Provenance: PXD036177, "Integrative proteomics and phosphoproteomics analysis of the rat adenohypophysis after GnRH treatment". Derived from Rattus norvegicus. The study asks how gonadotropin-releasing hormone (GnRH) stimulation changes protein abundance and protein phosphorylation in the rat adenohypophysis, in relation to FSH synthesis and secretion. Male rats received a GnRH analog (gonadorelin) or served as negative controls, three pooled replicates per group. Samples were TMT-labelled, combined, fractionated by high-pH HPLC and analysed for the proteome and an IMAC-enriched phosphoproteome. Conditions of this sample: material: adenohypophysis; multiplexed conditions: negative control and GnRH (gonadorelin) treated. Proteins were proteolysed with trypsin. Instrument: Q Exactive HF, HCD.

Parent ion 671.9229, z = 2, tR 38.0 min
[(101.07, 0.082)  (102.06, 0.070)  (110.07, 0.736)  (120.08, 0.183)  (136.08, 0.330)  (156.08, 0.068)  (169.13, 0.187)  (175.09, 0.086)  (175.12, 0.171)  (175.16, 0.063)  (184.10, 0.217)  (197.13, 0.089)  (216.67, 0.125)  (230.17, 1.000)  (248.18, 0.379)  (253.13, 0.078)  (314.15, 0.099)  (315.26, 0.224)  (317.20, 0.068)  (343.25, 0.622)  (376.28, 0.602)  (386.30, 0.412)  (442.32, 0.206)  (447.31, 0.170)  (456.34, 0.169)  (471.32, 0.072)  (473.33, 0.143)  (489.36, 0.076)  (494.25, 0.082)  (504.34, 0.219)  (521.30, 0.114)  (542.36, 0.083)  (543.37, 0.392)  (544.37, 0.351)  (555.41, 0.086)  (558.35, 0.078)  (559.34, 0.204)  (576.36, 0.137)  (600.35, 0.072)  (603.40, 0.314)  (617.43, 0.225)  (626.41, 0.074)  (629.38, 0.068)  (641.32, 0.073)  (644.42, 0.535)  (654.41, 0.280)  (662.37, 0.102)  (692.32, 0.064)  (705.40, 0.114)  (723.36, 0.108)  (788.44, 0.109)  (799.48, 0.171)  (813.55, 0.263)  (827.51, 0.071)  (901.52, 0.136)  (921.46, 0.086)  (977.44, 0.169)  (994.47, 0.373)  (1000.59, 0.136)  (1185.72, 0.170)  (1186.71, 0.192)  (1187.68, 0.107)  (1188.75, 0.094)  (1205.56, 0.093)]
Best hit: (tmt)-LVIDEPAK(tmt) [uncertain, 55%] / (tmt)-LVIEDAPK(tmt) [uncertain, 45%]
Different peptides fit this precursor.
Assignments under the best match: 102.06: immonium E; 230.17: intact tag; 315.26: a1; 343.25: b1; 376.28: y1; 442.32: b2; 447.31: y2; 544.37: y3; 555.41: b3; 788.44: y5; 799.48: b5; 901.52: y6; 1000.59: y7